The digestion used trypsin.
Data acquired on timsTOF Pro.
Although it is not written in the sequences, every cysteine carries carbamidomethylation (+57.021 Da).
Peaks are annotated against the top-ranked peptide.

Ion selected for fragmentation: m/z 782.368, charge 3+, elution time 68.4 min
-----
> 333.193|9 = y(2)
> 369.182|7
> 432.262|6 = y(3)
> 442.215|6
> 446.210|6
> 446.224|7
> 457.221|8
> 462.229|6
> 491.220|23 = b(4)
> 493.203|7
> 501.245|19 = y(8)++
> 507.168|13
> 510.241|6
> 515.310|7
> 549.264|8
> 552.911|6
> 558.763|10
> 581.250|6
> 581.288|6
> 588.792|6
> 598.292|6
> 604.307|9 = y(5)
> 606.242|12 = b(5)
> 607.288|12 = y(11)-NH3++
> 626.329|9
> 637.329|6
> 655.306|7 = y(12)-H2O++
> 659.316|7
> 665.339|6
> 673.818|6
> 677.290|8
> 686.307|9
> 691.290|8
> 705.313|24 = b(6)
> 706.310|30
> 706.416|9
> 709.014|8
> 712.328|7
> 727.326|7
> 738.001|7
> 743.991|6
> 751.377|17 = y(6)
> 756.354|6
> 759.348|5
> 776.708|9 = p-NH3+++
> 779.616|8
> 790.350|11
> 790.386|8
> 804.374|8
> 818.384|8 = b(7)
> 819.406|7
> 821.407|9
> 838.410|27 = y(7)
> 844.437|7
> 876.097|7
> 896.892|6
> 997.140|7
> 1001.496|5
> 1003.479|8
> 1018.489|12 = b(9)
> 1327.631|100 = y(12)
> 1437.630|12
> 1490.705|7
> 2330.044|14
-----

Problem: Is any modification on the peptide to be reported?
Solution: No.

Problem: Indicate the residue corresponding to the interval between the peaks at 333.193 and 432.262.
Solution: The separation is 99.069, consistent with valine (V) at residue mass 99.068.

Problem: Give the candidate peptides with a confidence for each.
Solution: VDFEDVIAEPAGTYSFDGVWK (confidence 99%)

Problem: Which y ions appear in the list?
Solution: y2, y3, y5, y6, y7, y8 and y12.

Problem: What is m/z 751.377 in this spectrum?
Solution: Peak at m/z 751.377, assigned y(6): the last 6 residues (FDGVWK), charge 1+.

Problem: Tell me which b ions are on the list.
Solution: b4, b5, b6, b7 and b9.